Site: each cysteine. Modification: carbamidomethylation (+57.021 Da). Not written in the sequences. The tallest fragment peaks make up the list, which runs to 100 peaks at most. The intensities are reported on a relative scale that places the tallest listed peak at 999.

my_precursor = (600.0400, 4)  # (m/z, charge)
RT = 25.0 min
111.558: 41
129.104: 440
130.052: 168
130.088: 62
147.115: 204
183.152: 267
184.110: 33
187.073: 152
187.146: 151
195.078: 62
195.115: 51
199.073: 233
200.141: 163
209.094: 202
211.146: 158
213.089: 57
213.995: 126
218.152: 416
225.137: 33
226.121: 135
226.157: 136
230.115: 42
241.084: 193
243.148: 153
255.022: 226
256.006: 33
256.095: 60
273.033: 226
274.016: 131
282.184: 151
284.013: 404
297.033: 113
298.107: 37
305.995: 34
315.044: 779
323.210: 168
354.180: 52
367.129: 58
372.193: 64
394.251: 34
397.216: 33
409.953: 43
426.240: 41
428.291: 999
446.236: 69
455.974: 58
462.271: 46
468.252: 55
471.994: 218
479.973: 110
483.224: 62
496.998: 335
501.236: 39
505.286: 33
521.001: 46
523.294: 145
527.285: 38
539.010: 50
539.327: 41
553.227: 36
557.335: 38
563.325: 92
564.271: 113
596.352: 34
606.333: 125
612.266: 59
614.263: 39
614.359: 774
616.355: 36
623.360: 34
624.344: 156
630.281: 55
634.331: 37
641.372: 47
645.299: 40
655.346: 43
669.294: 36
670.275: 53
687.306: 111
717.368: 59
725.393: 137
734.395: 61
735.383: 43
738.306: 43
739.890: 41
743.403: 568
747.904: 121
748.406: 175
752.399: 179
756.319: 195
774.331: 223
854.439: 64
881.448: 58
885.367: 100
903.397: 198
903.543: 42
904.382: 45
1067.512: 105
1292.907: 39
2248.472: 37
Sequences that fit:
1. NKEEEGSEPPKAETQEGEPIAK	0.90
Chemical formula: C100H161N27O41
Monoisotopic mass: 2396.1343 Da
Precursor error: -1.4 ppm
Share of listed intensity explained: 49%
Cleavages seen: 13 of 21
Protein match: Peptidyl-prolyl cis-trans isomerase E (PPIE, Q9UNP9)
Position in protein: 113-134
Taxon: Homo sapiens
Residues whose order the peaks leave open: N1-K2, P9-Q15, P19-I20
Interpreted peaks: [(147.115, "y1"), (218.152, "y2"), (428.291, "y4"), (557.335, "y5"), (614.359, "y6"), (743.403, "y7"), (747.904, "y14++"), (243.148, "b2"), (372.193, "b3"), (501.236, "b4"), (630.281, "b5"), (687.306, "b6"), (774.331, "b7"), (129.104, "y1-H2O"), (130.088, "y1-NH3"), (200.141, "y2-H2O"), (539.327, "y5-H2O"), (596.352, "y6-H2O"), (725.393, "y7-H2O"), (854.439, "y8-NH3"), (225.137, "b2-H2O"), (226.121, "b2-NH3"), (354.180, "b3-H2O"), (483.224, "b4-H2O"), (612.266, "b5-H2O"), (669.294, "b6-H2O"), (670.275, "b6-NH3"), (756.319, "b7-H2O"), (885.367, "b8-H2O"), (282.184, "int(PIA)"), (323.210, "int(PPK)"), (394.251, "int(PPKA)"), (397.216, "int(GEPI)"), (426.240, "int(PKAE)"), (523.294, "int(PPKAE)"), (527.285, "int(PKAET)"), (624.344, "int(PPKAET)"), (655.346, "int(PKAETQ)"), (748.406, "y14++ 13C")]

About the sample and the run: Biological source: Homo sapiens. Fragmentation used: HCD.